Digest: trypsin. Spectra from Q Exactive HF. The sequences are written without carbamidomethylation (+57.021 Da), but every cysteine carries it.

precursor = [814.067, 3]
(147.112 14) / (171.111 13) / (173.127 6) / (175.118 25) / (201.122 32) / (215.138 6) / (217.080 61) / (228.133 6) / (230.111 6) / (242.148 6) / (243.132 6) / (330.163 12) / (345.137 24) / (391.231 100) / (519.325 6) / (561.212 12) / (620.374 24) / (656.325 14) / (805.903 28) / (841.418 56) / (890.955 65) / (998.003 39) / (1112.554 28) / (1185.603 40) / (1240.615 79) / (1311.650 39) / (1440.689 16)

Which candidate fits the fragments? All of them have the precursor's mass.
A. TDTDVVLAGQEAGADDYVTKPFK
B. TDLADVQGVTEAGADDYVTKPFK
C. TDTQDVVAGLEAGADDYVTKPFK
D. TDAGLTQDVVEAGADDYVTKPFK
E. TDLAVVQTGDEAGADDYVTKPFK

Candidate C.

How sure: 0.99
Interpreted peaks:
y1: 147.112
y3: 391.231
y4: 519.325
y5: 620.374
y9: 1112.554
y11: 1240.615
y12: 1311.650
y12(2+): 656.325
y13: 1440.689
y15(2+): 805.903
y16(2+): 841.418
y17(2+): 890.955
y19(2+): 998.003
b2: 217.080
b5: 561.212
int VA: 171.111
int VT-28: 173.127
int VT: 201.122
int LE-28: 215.138
int VAG: 228.133
int TQ: 230.111
int AGL: 242.148
int LE: 243.132
int DTQ: 345.137